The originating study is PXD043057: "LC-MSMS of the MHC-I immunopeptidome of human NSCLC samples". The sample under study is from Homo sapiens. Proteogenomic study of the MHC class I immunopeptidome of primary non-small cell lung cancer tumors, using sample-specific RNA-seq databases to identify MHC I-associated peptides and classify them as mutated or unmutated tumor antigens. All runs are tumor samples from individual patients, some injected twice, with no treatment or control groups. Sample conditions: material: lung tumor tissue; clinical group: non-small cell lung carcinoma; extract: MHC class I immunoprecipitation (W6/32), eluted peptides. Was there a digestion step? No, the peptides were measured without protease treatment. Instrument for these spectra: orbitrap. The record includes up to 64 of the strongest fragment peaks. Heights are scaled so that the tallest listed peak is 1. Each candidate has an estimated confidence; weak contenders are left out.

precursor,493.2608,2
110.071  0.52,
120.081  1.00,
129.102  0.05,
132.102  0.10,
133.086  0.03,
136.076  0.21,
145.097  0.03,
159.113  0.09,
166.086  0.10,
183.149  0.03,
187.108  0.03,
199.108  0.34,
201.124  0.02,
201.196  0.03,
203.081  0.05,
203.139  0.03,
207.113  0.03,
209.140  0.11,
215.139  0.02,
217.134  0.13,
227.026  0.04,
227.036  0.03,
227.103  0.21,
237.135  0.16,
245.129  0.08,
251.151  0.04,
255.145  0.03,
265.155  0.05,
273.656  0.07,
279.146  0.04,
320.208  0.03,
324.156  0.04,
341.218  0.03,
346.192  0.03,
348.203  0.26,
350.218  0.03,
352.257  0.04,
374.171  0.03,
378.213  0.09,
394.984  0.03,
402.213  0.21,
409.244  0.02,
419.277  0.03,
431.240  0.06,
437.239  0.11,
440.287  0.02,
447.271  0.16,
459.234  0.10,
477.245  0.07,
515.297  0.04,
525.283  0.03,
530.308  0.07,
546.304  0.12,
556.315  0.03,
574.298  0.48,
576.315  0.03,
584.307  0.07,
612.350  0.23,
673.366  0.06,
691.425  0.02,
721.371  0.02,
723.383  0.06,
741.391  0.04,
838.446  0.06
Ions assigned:
- y1, 166.086
- y2, 265.155
- y3, 402.213
- y4, 515.297
- y5, 612.350
- y6, 741.391
- y7, 838.446
- b2, 245.129
- b3, 374.171
- b5, 584.307
- b6, 721.371
- y6-18, 723.383
- a2, 217.134
- a5, 556.315
- PE-28 internal, 199.108
- HV-28 internal, 209.140
- PE internal, 227.103
- HV internal, 237.135
- LH internal, 251.151
- PEP internal, 324.156
- PLH internal, 348.203
- LHV internal, 350.218
- PEPL internal, 437.239
- PLHV internal, 447.271
- EPLH internal, 477.245
- PEPLH internal, 574.298
- PEPLHV internal, 673.366
- imm(H), 110.071
- imm(F), 120.081
Peptide: FPEPLHVF (99%)
Modified residues: none
Formula: C50H68N10O11
Error: +0.1 ppm
Matched intensity: 73%
Bonds covered: 7 of 7
Protein: DNA (cytosine-5)-methyltransferase 1 (DNMT1, P26358)
Protein's organism: Homo sapiens
Precursor neutral mass: 984.507 Da